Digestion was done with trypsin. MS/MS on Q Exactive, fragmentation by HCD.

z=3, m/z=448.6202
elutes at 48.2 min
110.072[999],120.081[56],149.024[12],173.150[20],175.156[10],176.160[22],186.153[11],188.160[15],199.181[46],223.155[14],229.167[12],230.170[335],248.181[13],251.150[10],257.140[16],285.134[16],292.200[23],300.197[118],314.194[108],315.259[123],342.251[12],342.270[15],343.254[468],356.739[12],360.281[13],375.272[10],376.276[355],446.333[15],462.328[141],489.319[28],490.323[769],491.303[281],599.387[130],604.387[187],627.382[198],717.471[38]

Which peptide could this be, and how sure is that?
(+229.16)-LFHLIDK(+229.16)
Conf.: 90%
Close rivals: (+229.16)-IFHLIDK(+229.16) (10%)
These differ only by I and L, which have the same mass.

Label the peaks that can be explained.
Imm-H at 110.07; Imm-F at 120.08; HL-CO internal at 223.16; intact tag at 230.17; HL internal at 251.15; FH-CO internal at 257.14; FH internal at 285.13; b3²⁺ at 314.19; a1 at 315.26; b1 at 343.25; y1 at 376.28; a2 at 462.33; b2 at 490.32; y2 at 491.30; a3 at 599.39; y3 at 604.39; b3 at 627.38; y4 at 717.47